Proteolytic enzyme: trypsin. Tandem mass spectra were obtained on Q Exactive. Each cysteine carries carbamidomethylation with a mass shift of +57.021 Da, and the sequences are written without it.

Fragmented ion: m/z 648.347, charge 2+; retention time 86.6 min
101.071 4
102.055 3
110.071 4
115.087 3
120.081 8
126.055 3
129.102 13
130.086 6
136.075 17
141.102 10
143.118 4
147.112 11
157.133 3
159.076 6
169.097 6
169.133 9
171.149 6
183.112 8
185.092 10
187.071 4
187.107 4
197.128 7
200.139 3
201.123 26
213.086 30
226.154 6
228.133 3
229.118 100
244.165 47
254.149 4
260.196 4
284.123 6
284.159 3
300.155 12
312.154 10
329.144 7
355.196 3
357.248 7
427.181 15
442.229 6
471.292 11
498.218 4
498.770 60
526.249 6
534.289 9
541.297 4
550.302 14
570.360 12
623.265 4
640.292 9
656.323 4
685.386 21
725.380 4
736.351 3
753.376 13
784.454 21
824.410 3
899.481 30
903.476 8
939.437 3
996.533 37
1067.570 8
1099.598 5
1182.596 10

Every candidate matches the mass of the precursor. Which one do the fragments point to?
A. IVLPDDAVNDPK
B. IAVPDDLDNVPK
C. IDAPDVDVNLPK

C = IDAPDVDVNLPK. Looking at matched b and y ions, we get 3 for A, 4 for B and 16 for C.

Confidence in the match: 0.99
Labelled peaks:
129.102,y(1)-18
130.086,y(1)-17
141.102,int(AP-28)
147.112,y(1)
159.076,int(DA-28)
169.097,int(AP)
185.092,int(PD-28)
187.071,int(DA)
200.139,int(NL-28)
201.123,a(2)
213.086,int(PD)
226.154,y(2)-18
228.133,int(NL)
229.118,b(2)
244.165,y(2)
284.123,int(DAP)
300.155,b(3)
312.154,int(PDV)
329.144,int(DVN)
357.248,y(3)
427.181,int(PDVD)
442.229,int(DVNL)
471.292,y(4)
498.770,y(9)^2+
526.249,int(PDVDV)
534.289,y(10)^2+
570.360,y(5)
640.292,int(PDVDVN)
685.386,y(6)
784.454,y(7)
899.481,y(8)
939.437,b(9)
996.533,y(9)
1067.570,y(10)
1182.596,y(11)